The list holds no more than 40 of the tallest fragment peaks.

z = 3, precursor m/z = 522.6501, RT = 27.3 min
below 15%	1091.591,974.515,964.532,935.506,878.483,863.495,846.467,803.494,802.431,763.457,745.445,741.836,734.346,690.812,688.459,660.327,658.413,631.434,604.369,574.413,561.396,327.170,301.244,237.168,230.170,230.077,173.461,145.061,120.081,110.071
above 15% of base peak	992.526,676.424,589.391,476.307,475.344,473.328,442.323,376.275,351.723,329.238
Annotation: y1 = 376.275, y2 = 475.344, y3 = 574.413, y4 = 631.434, y5 = 688.459, b1 = 329.238, b2 = 442.323, b3 = 589.391, b4 = 676.424, b5 = 763.457, b6 = 878.483, b7 = 935.506, b8 = 992.526, b9 = 1091.591, b4-18 = 658.413, b5-18 = 745.445, b8-18 = 974.515, a1 = 301.244, a3 = 561.396, a8 = 964.532, int(N[Deamidated]GG) = 230.077, imm(F) = 120.081, cleaved tag = 230.170
Putative IDs:
* [TMT6plex]-VLFSSN[Deamidated]GGVVK[TMT6plex]	near certain, 99%
Modifications: a TMT 6/10/11-plex tag on the N-terminus, deamidation on N6 and a TMT 6/10/11-plex tag on K11 | Formula: C66[13C]8H122N14[15N]2O20 | Monoisotopic mass: 1564.9230 Da | Mass error: +3.5 ppm | Bond coverage: 10 of 10 | Protein's organism: Homo sapiens | Neutral mass: 1564.928 Da

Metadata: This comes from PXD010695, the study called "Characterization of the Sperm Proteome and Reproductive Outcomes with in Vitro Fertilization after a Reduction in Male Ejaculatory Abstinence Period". The sample was taken from Homo sapiens. Conditions of this sample: material: sperm from semen; clinical group: normal. The digesting enzyme was trypsin. Spectra were acquired by HCD fragmentation; the instrument was Orbitrap Fusion.